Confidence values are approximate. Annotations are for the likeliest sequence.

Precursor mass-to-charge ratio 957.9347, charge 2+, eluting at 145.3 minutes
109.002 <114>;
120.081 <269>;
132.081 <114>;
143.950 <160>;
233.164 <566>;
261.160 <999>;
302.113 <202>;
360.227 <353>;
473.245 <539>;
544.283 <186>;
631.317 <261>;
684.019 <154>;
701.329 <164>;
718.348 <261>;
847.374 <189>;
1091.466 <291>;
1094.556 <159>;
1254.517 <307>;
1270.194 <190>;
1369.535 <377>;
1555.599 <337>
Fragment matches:
120.081: immonium F
233.164: a2
261.160: b2
302.113: int(WD)
360.227: b3
473.245: y4
631.317: y6
701.329: y7-17
718.348: y7
847.374: y8
1091.466: y10
1254.517: y11
1369.535: y12
1555.599: y13
Top candidate: IFVWDYDEESGTPSNR (99%)
Precursor error: +6.1 ppm
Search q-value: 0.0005
Source protein: Aldonolactonase (ALase2, A9SRU4)
Location: 189-204
Taxon: Physcomitrium patens
Precursor neutral mass: 1913.855 Da
Order not shown by the fragments: I1-F2, D7-E8, G11-T12, P13-R16

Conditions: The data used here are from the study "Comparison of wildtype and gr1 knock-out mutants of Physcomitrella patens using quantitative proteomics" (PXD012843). Sample organism: Physcomitrium patens. Sample conditions: material: protonema; treatment: low light; mixed genotypes: wild type background (plastid roGFP2 sensor line) and gr1 knockout. The digest was prepared with trypsin. Fragmentation was carried out by HCD, with Q Exactive as the instrument.